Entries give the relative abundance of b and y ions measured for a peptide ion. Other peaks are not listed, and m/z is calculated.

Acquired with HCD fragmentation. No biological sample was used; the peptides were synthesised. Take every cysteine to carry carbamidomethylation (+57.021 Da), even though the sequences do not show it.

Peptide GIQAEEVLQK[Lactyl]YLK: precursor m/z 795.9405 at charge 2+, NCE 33
- 864.519:1000 y6
- 1292.710:944 y10
- 299.171:862 b3
- 1221.672:830 y9
- 1092.630:672 y8
- 963.587:617 y7
- 623.376:616 y4
- 751.435:580 y5
- 171.113:505 b2
- 423.260:391 y3
- 147.113:352 y1
- 370.208:294 b4
- 260.197:293 y2
- 1420.768:114 y11
- 628.294:97 b6
- 727.362:96 b7
- 499.251:82 b5

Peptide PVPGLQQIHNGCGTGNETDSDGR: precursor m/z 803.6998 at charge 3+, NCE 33
- 1106.985:1000 y21++
- 232.140:574 y2
- 950.381:401 y9
- 650.274:399 y6
- 197.128:364 b2
- 434.199:325 y4
- 1058.459:313 y20++
- 175.119:291 y1
- 1439.545:286 y14
- 1576.604:274 y15
- 1325.502:234 y13
- 779.317:228 y7
- 893.360:214 y8
- 1108.450:211 y11
- 788.806:180 y15++
- 909.377:136 y17++
- 549.226:125 y5
- 1051.429:123 y10
- 1029.948:119 y19++
- 973.406:114 y18++
- 1268.481:107 y12

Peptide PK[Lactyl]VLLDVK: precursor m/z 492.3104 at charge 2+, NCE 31
- 246.181:1000 y2
- 147.113:696 y1
- 298.176:551 b2
- 738.440:438 b6
- 397.245:434 b3
- 686.445:296 y6
- 510.329:238 b4
- 886.561:132 y7
- 474.292:105 y4
- 587.376:104 y5
- 623.413:87 b5
- 361.208:82 y3
- 837.508:22 b7
- 443.784:10 y7++
- 369.723:3 b6++

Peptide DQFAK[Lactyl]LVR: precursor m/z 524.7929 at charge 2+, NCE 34
- 805.493:1000 y6
- 658.425:651 y5
- 244.093:453 b2
- 587.388:318 y4
- 175.119:215 y1
- 387.271:213 y3
- 274.187:123 y2
- 391.161:63 b3
- 294.197:22 y4++
- 403.250:20 y6++
- 329.716:17 y5++
- 462.198:16 b4
- 662.314:8 b5

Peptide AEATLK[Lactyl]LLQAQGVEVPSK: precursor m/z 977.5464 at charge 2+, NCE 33
- 331.198:1000 y3
- 1155.637:242 y11
- 1268.721:204 y12
- 430.266:186 y4
- 914.494:167 y9
- 1042.553:164 y10
- 147.113:151 y1
- 234.145:147 y2
- 715.398:143 y7
- 272.124:138 b3
- 201.087:138 b2
- 1468.837:104 y13
- 373.172:102 b4
- 559.309:100 y5
- 686.372:99 b6
- 799.456:90 b7
- 486.256:68 b5
- 843.457:63 y8
- 912.540:42 b8
- 658.377:41 y6
- 1040.599:36 b9
- 1111.636:30 b10
- 1581.921:25 y14
- 1296.716:18 b12
- 698.396:15 b13++
- 1239.694:12 b11

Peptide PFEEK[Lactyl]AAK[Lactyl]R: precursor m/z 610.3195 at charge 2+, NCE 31
- 175.119:1000 y1
- 975.511:839 y7
- 846.468:591 y6
- 517.309:526 y4
- 1122.579:439 y8
- 446.272:405 y3
- 717.425:347 y5
- 245.128:339 b2
- 503.214:208 b4
- 374.171:161 b3
- 387.687:78 b6++
- 423.206:76 b7++
- 523.264:64 b8++
- 561.793:43 y8++
- 703.330:41 b5
- 423.738:19 y6++

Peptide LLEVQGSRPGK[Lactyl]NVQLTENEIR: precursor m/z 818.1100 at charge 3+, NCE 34
- 999.522:1000 y17++
- 1113.577:937 y19++
- 935.492:906 y16++
- 227.175:707 b2
- 1049.056:691 y18++
- 356.218:461 b3
- 1002.521:302 y8
- 761.379:297 y6
- 874.463:293 y7
- 288.203:214 y2
- 175.119:196 y1
- 531.289:145 y4
- 1569.823:128 y13
- 906.982:119 y15++
- 883.500:118 b8
- 1170.119:105 y20++
- 660.331:90 y5
- 785.415:88 y13++
- 1101.590:83 y9
- 1215.633:72 y10
- 455.286:66 b4
- 863.466:43 y14++
- 1351.733:35 b12
- 1237.690:28 b11
- 583.345:23 b5
- 1450.801:16 b13
- 1472.770:16 y12
- 417.246:16 y3
- 619.349:11 b11++

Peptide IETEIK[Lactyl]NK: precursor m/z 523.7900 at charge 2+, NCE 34
- 804.446:1000 y6
- 461.272:501 y3
- 243.134:468 b2
- 933.489:383 y7
- 574.356:378 y4
- 261.156:271 y2
- 703.398:165 y5
- 344.182:87 b3
- 147.113:51 y1
- 473.224:40 b4
- 786.424:27 b6
- 393.716:15 b6++
- 402.727:11 y6++
- 287.682:7 y4++
- 586.308:3 b5
- 900.467:3 b7
- 352.203:2 y5++